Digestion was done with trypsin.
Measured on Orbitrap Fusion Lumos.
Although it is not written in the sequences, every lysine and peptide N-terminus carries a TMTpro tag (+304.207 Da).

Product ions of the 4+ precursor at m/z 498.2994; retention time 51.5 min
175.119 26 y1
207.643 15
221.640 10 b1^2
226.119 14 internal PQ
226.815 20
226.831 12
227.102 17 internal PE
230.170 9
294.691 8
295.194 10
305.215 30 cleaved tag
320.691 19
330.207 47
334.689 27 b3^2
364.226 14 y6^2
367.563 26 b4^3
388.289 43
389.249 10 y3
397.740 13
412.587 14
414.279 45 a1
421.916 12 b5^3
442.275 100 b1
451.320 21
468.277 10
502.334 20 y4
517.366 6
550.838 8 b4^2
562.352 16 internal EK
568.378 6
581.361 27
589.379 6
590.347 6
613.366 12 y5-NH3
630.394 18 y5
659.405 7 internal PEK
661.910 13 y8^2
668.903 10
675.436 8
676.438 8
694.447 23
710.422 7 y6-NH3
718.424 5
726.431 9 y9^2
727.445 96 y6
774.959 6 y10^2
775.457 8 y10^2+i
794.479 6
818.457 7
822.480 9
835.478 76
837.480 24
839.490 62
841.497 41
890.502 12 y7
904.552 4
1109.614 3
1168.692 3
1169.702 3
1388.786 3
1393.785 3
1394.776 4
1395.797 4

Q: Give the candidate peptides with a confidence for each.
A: HPEKYPQLTIR, very strong, 99%

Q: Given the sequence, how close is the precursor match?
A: The error is +1.4 ppm, given a calculated m/z of 498.2987.

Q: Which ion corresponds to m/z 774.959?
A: The annotation at m/z 774.959 is y10^2, which stands for the last 10 residues (PEKYPQLTIR), charge 2+.

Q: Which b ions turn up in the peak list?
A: b1, b3, b4 and b5.

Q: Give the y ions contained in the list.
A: y1, y3, y4, y5, y6, y7, y8, y9 and y10.